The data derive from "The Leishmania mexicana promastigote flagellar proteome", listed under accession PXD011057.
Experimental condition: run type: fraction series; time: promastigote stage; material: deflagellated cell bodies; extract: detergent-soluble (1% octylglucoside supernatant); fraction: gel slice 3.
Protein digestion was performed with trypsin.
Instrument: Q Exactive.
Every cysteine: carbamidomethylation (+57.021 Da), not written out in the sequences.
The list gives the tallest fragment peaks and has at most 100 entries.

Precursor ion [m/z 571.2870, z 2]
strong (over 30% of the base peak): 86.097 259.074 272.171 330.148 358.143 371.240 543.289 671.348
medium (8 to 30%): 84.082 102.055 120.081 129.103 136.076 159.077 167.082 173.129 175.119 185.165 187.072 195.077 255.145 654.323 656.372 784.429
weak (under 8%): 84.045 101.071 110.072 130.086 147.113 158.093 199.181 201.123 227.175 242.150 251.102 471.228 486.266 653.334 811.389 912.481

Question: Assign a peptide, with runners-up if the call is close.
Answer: (pyro)-QM(ox)VLQGDVPR
Reliability: 0.99
Also possible: nothing close

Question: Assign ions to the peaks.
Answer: 259.074 -> b2, 86.097 -> L/I immonium, 358.143 -> b3, 543.289 -> y5, 671.348 -> y6, 371.240 -> y3, 330.148 -> a3, 272.171 -> y2, 175.119 -> y1, 784.429 -> y7, 255.145 -> y2-NH3, 654.323 -> y6-NH3, 195.077 -> b2-CH4SO, 84.045 -> a1, 158.093 -> y1-NH3, 653.334 -> y6-H2O, 471.228 -> b4, 486.266 -> y4, 101.071 -> Q immonium, 242.150 -> internal LQ

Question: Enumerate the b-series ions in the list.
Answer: b2, b3 and b4.

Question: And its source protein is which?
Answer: aspartate--tRNA ligase (LMXM_29_0460, E9B0H1), residues 272 to 281.

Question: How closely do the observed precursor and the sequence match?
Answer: Calculated m/z 571.2871 implies an error of -0.3 ppm.

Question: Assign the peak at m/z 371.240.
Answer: The ion observed at m/z 371.240 is y3. It represents the last 3 residues (VPR), charge 1+.